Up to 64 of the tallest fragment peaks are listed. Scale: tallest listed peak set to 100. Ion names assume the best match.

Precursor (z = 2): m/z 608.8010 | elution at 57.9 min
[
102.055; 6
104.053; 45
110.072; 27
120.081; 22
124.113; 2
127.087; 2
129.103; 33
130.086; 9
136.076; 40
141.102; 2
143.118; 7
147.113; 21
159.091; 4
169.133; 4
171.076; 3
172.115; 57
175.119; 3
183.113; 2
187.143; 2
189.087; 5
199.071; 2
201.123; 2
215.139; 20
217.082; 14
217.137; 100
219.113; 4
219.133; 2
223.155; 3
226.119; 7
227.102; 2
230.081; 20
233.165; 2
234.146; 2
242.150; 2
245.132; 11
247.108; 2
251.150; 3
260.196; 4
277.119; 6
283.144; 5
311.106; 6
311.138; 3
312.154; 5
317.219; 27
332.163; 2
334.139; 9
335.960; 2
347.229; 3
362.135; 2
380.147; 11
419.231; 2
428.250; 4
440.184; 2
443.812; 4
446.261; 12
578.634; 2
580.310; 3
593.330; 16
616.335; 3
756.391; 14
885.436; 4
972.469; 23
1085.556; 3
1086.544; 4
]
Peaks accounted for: y1 (147.113), y2 (260.196), y3 (317.219), y4 (446.261), y5 (593.330), y6 (756.391), y7 (885.436), y8 (972.469), y9 (1085.556), b2 (245.132), b3 (332.163), y1-H2O (129.103), y1-NH3 (130.086), y4-H2O (428.250), a2 (217.137), internal-LS-H2O (183.113), internal-SE-CO (189.087), internal-SE-H2O (199.071), internal-LS (201.123), internal-SE (217.082), internal-FE (277.119), internal-YF-CO (283.144), internal-YF (311.138), internal-FEG (334.139), internal-SEY-H2O (362.135), internal-SEY (380.147), internal-EYF (440.184), imm E (102.055), imm M (104.053), imm F (120.081), imm Y (136.076)
Candidate: MLSEYFEGLK
Confidence: 99%
Molecular formula: C56H85N11O17S; Share of listed intensity explained: 68%; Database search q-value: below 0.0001; Order not fixed by the main ion series: none

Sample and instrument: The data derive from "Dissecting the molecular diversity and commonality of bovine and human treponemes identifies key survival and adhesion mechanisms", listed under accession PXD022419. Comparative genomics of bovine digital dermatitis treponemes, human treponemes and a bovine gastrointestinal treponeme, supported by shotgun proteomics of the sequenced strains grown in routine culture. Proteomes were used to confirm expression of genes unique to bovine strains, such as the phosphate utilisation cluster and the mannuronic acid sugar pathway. Sample details: material: cell pellet. Digestion enzyme: trypsin. Spectra from Q Exactive.